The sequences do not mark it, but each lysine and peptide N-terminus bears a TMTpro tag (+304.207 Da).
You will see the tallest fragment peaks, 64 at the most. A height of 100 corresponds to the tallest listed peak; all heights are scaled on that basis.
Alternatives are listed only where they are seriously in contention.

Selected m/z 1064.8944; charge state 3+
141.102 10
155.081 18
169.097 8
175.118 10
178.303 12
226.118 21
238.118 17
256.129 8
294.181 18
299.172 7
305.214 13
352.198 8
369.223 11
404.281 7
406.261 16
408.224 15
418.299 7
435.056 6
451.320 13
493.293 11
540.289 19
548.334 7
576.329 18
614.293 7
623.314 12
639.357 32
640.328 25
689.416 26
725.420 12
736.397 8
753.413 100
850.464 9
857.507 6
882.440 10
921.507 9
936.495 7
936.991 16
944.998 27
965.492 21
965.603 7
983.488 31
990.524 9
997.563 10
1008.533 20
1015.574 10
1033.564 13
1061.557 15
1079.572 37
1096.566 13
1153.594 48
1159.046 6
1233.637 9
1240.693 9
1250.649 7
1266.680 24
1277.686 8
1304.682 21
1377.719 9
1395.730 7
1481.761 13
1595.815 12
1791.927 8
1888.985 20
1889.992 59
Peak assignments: 175.118 [y1 +R] | 369.223 [y3 +PP] | 540.289 [y5 +NG] | 639.357 [y6 +V] | 882.440 [y8 +QD] | 983.488 [y9 +T] | 1096.566 [y10 +L] | 1153.594 [y11 +G] | 1266.680 [y12 +L] | 1481.761 [y14 +SQ] | 1595.815 [y15 +N] | 1791.927 [y17 +PV] | 1888.985 [y18 +P] | 944.998 [y18 2+] | 406.261 [b1 +T] | 493.293 [b2 +S] | 640.328 [b3 +M[+15.9949]] | 753.413 [b4 +L] | 850.464 [b5 +P] | 921.507 [b6 +A] | 1008.533 [b7 +S] | 1079.572 [b8 +A] | 1233.637 [b10 +PG] | 1304.682 [b11 +A] | 352.198 [y3-NH3] | 1377.719 [y13-NH3] | 576.329 [b3-CH4SO] | 689.416 [b4-CH4SO] | 857.507 [b6-CH4SO] | 990.524 [b7-H2O] | 1015.574 [b8-CH4SO] | 1061.557 [b8-H2O] | 725.420 [a4] | 141.102 [internal-PA-CO] | 155.081 [internal-PG] | 169.097 [internal-PA] | 226.118 [internal-APG] | 238.118 [internal-PAS-H2O] | 256.129 [internal-PAS] | 294.181 [internal-PPV] | 299.172 [internal-QLG] | 408.224 [internal-PPVN] | 623.314 [internal-PPVNSQ] | 305.214 [cleaved tag]
Interpretation: TSM[+15.9949]LPASAPGAPPVNSQLGLTQDVNGPPR (99%)
PTMs: oxidation on M3 | Mass error: +1.4 ppm | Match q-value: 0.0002 | Protein match: Isoform 2 of Na(+)/H(+) exchange regulatory cofactor NHE-RF2 (Nherf2, Q9JHL1-2) | Location: 6-34 | Precursor neutral mass: 3191.661 Da | Residues whose order the peaks leave open: P9-G10, P13-V14, S16-Q17, Q22-D23, N25-G26

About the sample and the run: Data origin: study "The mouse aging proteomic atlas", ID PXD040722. Derived from Mus musculus. Sample details: strain: C57BL/6J; genotype: wild type; mixed in run: ages 6, 15, 24 and 30 months. The proteins had been digested by trypsin. Acquired on Orbitrap Fusion Lumos.